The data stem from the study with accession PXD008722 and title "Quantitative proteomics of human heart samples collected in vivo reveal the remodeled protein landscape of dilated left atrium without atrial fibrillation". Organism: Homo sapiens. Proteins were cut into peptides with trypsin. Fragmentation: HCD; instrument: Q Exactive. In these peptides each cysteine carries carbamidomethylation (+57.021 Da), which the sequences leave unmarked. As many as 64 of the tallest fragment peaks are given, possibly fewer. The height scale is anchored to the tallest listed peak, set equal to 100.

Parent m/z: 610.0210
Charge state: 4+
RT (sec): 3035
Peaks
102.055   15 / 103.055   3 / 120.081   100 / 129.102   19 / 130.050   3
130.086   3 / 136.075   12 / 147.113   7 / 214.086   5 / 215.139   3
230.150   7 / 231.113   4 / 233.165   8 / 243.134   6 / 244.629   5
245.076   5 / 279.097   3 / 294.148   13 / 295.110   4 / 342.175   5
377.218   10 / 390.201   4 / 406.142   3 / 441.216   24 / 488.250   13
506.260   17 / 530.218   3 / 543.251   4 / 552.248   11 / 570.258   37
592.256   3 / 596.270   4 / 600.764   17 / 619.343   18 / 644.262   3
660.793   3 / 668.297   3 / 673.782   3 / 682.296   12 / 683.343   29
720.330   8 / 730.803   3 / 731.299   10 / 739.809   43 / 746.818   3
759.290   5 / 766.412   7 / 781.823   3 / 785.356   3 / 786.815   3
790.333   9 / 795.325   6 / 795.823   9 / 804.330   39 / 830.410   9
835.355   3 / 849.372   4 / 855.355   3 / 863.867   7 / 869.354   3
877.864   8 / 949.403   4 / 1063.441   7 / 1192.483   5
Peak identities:
- 147.113: y1+
- 294.148: y2+
- 441.216: y3+
- 570.258: y4+
- 683.343: y5+
- 342.175: y5++
- 830.410: y6+
- 530.218: b5+
- 644.262: b6+
- 759.290: b7+
- 543.251: b10++
- 600.764: b11++
- 682.296: b12++
- 739.809: b13++
- 804.330: b14++
- 877.864: b15++
- 129.102: y1-H2O+
- 130.086: y1-NH3+
- 230.150: y2-CH4SO+
- 377.218: y3-CH4SO+
- 506.260: y4-CH4SO+
- 552.248: y4-H2O+
- 619.343: y5-CH4SO+
- 766.412: y6-CH4SO+
- 592.256: b11-NH3++
- 673.782: b12-NH3++
- 730.803: b13-H2O++
- 731.299: b13-NH3++
- 795.325: b14-H2O++
- 795.823: b14-NH3++
- 869.354: b15-NH3++
- 215.139: int LE-CO
- 243.134: int LE
- 245.076: int DE
- 279.097: int DY
- 295.110: int FM(+15.99)
- 390.201: int EFL
- 102.055: immonium E
- 120.081: immonium F
- 136.075: immonium Y
Best candidate: DGDKNNDGRIDYDEFLEFM(+15.99)K
Conf.: near certain
Could also be: -
Modifications: oxidation on M19; Chemical formula: C104H153N27O39S; Calculated mass: 2436.0540 Da; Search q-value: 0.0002; Protein's organism: Homo sapiens; Order not fixed by the main ion series: D1-N5, G8-I10